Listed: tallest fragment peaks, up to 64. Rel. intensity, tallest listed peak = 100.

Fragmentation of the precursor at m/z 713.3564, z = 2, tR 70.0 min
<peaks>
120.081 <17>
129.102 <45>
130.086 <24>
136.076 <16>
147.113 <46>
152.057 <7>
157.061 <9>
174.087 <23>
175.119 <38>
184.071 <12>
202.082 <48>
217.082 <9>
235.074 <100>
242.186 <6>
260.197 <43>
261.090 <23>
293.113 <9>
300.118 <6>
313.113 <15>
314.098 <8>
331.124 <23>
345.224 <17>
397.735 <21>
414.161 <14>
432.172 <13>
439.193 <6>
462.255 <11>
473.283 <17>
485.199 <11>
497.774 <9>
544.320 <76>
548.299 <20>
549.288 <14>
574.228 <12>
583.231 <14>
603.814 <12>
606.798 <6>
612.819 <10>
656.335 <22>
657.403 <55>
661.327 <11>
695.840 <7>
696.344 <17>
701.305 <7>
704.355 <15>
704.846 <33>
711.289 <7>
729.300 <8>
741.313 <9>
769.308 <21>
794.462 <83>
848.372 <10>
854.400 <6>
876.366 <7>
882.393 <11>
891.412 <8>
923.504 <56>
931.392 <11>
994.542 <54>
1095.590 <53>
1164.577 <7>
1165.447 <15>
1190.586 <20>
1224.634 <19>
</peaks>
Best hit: NSETAEHIAQGLR
Certainty: confident
PTMs: none | Molecular formula: C58H96N20O22 | Matched intensity: 61% | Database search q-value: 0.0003 | Taxon: Homo sapiens | Precursor neutral mass: 1424.698 Da | Specificity: one end was not made by the enzyme | Stretches of unproven order: G11-L12
Annotated peaks:
<peaks>
120.081 <17> ?
129.102 <45> ?
130.086 <24> ?
136.076 <16> ?
147.113 <46> ?
152.057 <7> ?
157.061 <9> ?
174.087 <23> a2
175.119 <38> y1
184.071 <12> b2-H2O
202.082 <48> b2
217.082 <9> internal SE
235.074 <100> ?
242.186 <6> ?
260.197 <43> ?
261.090 <23> ?
293.113 <9> ?
300.118 <6> ?
313.113 <15> b3-H2O
314.098 <8> b3-NH3
331.124 <23> b3
345.224 <17> y3
397.735 <21> y7(2+)
414.161 <14> b4-H2O
432.172 <13> b4
439.193 <6> internal TAEH
462.255 <11> y8(2+)
473.283 <17> y4
485.199 <11> b5-H2O
497.774 <9> y9(2+)
544.320 <76> y5
548.299 <20> y10(2+)
549.288 <14> ?
574.228 <12> ?
583.231 <14> ?
603.814 <12> y11-H2O(2+)
606.798 <6> ?
612.819 <10> y11(2+)
656.335 <22> y12(2+)
657.403 <55> y6
661.327 <11> ?
695.840 <7> ?
696.344 <17> ?
701.305 <7> ?
704.355 <15> prec-H2O(2+)
704.846 <33> prec-NH3(2+)
711.289 <7> ?
729.300 <8> ?
741.313 <9> a7
769.308 <21> b7
794.462 <83> y7
848.372 <10> ?
854.400 <6> a8
876.366 <7> ?
882.393 <11> b8
891.412 <8> ?
923.504 <56> y8
931.392 <11> ?
994.542 <54> y9
1095.590 <53> y10
1164.577 <7> ?
1165.447 <15> ?
1190.586 <20> ?
1224.634 <19> y11
</peaks>

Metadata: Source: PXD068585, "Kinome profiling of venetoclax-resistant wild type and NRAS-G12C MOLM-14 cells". In terms of species, the sample is from Homo sapiens. Sample details: strain: MOLM-14; material: cells; genotype: NRAS G12C; extract: multiplexed kinase inhibitor bead enrichment. Digestion enzyme: trypsin. Spectra were recorded on Q Exactive HF using HCD fragmentation.